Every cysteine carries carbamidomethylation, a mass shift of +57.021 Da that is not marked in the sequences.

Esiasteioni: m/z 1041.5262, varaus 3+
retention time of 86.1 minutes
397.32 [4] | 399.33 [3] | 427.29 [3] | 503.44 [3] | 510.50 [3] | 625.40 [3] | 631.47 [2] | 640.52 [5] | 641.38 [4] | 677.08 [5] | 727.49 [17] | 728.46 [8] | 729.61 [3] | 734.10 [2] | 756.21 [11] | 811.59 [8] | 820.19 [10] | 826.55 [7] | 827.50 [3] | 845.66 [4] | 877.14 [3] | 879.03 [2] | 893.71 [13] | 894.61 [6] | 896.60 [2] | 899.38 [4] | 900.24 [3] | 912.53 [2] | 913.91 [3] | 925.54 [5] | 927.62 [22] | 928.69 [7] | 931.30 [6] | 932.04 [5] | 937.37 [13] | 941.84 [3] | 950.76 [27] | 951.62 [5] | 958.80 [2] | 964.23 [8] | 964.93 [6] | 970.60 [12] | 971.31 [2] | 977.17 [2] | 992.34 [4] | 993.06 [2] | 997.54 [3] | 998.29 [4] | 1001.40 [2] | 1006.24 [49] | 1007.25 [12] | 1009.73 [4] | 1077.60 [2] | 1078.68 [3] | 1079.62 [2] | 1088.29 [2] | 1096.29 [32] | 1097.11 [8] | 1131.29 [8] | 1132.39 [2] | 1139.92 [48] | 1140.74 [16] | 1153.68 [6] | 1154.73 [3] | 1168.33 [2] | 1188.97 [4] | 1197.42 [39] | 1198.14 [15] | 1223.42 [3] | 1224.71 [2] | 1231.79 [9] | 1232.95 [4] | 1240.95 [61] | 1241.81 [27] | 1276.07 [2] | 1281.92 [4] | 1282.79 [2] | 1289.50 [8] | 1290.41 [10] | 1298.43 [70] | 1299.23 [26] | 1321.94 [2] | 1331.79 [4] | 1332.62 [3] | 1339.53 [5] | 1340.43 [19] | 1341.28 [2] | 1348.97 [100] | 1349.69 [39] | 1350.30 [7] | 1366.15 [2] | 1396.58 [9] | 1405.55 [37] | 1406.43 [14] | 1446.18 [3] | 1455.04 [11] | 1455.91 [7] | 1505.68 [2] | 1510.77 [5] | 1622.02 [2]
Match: LTVLTDSDSYQNFQGTAQIITVSHQIDK
Probability: 0.99
Other contenders: none found
Mods: none; Molecular formula: C136H216N36O48; Share of listed intensity explained: 53%; Cleavages seen: 14 of 27; Order not shown by the fragments: L1-T2, Y10-Q11, G15-Q18, T21-K28
Peaks accounted for:
  1348.97 y_24(2+)
  1298.43 y_23(2+)
  1240.95 y_22(2+)
  1139.92 y_20(2+)
  1197.42 y_21(2+)
  1405.55 y_25(2+)
  1096.29 y_19(2+)
  950.76 y_17(2+)
  927.62 y_8
  727.49 y_6 or y_13(2+)
  893.71 y_16(2+)
  937.37 y_25(3+)
  1455.04 y_26(2+)
  756.21 y_14(2+)
  820.19 y_15(2+)
  1231.79 y_22-H2O(2+)
  1396.58 y_25-H2O(2+) or y_25-NH3(2+)
  928.69 y_8+i
  1153.68 y_10
  1510.77 y_14
  1154.73 y_10+i
  427.29 b_4
  625.40 b_6-H2O
  1077.60 b_10-H2O

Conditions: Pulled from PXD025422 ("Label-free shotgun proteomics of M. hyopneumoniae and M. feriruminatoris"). Species in the dataset: Mesomycoplasma hyopneumoniae 232 and Mycoplasma feriruminatoris. The sample: strain: 232; material: cells; medium: Hayflick medium without glucose with 0.5% sodium pyruvate; time: 48 h growth. Digestion was done with trypsin. Fragmentation: CID; instrument: LTQ Orbitrap Velos. Expect fragment mass errors of up to 0.5 m/z.